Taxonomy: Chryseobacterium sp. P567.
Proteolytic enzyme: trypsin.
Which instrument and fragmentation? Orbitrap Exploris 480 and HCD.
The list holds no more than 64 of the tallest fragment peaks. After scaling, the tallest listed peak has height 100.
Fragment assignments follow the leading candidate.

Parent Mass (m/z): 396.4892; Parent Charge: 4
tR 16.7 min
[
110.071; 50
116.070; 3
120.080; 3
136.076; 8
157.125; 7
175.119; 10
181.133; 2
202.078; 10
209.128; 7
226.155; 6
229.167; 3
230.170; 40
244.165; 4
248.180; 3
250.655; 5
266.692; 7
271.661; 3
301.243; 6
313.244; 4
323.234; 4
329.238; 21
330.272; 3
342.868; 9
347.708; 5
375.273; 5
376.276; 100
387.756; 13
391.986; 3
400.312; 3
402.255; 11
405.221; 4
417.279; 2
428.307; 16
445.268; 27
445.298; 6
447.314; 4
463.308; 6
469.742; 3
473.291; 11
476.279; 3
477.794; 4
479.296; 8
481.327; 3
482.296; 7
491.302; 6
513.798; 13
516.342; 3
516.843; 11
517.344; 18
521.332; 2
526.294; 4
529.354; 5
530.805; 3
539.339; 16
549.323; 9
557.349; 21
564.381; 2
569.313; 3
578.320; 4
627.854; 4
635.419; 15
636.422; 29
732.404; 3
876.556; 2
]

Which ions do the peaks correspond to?
175.119 = y1, 266.692 = y2++, 323.234 = y3++, 387.756 = y4++, 445.268 = y5++, 513.798 = y6++, 342.868 = y6+++, 578.320 = y7++, 627.854 = y8++, 329.238 = b1, 428.307 = b2, 557.349 = b3, 347.708 = b4++, 405.221 = b5++, 469.742 = b6++, 569.313 = y7-H2O++, 539.339 = b3-H2O, 301.243 = a1, 400.312 = a2, 529.354 = a3, 391.986 = p-H2O++++, 110.071 = imm H, 230.170 = tag ion

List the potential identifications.
(tmt)-VVEHDELK(tmt)R
Confidence in the match: 99%
Alternative assignments: -